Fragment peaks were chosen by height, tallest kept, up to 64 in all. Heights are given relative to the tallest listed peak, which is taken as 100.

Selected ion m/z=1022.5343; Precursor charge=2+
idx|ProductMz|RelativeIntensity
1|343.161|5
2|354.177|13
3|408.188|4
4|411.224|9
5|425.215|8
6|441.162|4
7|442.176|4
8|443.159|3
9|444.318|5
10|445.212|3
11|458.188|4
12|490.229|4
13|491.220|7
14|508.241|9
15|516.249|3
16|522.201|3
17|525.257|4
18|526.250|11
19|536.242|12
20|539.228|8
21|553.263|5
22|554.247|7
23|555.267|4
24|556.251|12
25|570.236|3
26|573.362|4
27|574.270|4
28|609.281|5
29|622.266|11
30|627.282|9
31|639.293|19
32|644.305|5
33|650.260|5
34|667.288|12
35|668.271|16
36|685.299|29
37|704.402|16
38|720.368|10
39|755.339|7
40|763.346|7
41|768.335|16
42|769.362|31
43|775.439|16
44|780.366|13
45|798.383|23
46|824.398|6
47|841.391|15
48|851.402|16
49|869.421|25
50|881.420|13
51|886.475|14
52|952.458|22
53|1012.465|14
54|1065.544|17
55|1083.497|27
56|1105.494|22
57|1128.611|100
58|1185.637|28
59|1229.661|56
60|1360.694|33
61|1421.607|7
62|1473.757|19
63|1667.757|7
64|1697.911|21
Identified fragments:
343.161	int. DLN
354.177	int. PQQ
425.215	int. PQQA
444.318	y4
445.212	int. AMEI
458.188	int. DLND
553.263	b5-H2O
554.247	b5-NH3
573.362	y5
685.299	int. PQQAME
704.402	y6
775.439	y7
886.475	y8-NH3
1128.611	y10
1229.661	y11
1360.694	y12
Sequences that fit:
1) LDLNDIMTPQQAMEIALK (90%)
Elemental formula: C88H150N22O29S2; Error: +7.8 ppm; Taxon: Clostridioides difficile; Order not shown by the fragments: L1-I6, P9-Q11, I15-K18

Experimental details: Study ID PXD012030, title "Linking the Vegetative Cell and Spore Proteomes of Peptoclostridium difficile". This sample is of Clostridioides difficile 630 origin. Bead-beating lysis, reduction/alkylation, Lys-C/trypsin digestion, C18 desalting, ZIC-HILIC fractionation into 10 fractions; nanoLC C18 (120 min gradient) on Apex Ultra 7 T FT-ICR, data-dependent MS/MS; 15N metabolic labelling of vegetative cells. Conditions of this sample: strain: 630; method: 15N metabolic labelling; ZIC-HILIC fractionation; nanoLC FT-ICR MS/MS. The sample was digested using trypsin.